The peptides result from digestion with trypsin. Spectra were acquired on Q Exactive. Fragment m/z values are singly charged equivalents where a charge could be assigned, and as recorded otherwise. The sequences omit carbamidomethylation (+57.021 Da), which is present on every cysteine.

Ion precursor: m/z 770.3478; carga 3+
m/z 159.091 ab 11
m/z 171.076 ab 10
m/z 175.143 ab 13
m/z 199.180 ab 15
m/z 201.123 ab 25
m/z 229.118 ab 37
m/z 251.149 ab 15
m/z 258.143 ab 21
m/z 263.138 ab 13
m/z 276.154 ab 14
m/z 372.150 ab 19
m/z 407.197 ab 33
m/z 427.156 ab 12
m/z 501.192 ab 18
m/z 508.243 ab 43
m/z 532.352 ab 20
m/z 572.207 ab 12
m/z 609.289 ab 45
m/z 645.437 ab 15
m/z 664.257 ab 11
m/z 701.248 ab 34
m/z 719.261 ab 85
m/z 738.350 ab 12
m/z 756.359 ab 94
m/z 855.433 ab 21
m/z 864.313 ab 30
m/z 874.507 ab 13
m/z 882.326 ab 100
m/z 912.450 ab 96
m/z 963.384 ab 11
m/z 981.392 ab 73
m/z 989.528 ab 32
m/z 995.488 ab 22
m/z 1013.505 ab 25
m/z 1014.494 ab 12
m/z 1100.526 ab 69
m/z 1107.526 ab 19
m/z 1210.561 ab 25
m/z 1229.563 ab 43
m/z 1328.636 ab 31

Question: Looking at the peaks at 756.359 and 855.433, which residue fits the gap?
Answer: With a residue mass of 99.068, valine (V) matches the gap of 99.074.

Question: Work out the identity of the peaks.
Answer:
| m/z | ion |
|---|---|
| 276.154 | y2 +EK |
| 407.197 | y3 +M |
| 508.243 | y4 +T |
| 609.289 | y5 +T |
| 756.359 | y6 +F |
| 855.433 | y7 +V |
| 912.450 | y8 +G |
| 1013.505 | y9 +T |
| 1100.526 | y10 +S |
| 1229.563 | y11 +E |
| 258.143 | y2-H2O |
| 738.350 | y6-H2O |
| 995.488 | y9-H2O |
| 263.138 | internal YV |
| 159.091 | W immonium |

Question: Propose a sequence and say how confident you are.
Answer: WGDAGAEYVMESTGVFTTMEK - 90%

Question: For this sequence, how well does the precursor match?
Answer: m/z (calc) = 770.3415; error = +8.1 ppm.

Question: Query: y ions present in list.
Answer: y2, y3, y4, y5, y6, y7, y8, y9, y10 and y11.

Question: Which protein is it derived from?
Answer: Glyceraldehyde-3-phosphate dehydrogenase (Gapdh, E9PTV9), residues 61 to 81.

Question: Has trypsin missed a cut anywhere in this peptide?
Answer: None were missed.